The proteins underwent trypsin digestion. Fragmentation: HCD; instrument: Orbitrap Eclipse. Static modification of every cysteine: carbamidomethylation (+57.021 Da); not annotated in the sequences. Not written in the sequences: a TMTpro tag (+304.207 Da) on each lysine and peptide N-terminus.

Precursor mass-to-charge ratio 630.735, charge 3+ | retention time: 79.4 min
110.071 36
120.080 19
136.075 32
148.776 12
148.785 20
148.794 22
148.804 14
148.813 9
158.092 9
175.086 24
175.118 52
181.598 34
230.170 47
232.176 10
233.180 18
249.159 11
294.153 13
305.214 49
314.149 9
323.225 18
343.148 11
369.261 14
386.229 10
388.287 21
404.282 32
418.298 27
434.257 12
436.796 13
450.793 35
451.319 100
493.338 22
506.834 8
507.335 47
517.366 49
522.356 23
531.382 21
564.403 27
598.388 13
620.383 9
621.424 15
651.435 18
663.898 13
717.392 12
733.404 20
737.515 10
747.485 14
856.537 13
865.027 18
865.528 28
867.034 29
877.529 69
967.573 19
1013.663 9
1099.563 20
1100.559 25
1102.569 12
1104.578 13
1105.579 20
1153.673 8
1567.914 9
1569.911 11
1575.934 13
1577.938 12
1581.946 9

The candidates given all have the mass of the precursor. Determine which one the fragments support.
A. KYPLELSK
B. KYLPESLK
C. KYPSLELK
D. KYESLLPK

KYLPESLK (B). Count the b and y ions that match: 7 for A, 12 for B, 7 for C and 5 for D.

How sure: high
Matched peaks: immonium Y at 136.075 | whole tag at 305.214 | b1²⁺ at 369.261 | b2²⁺ at 450.793 | y1 at 451.319 | b3²⁺ at 507.335 | y2 at 564.403 | b5²⁺ at 620.383 | y3 at 651.435 | b6²⁺ at 663.898 | b1 at 737.515 | y5 at 877.529 | b3 at 1013.663 | y7 at 1153.673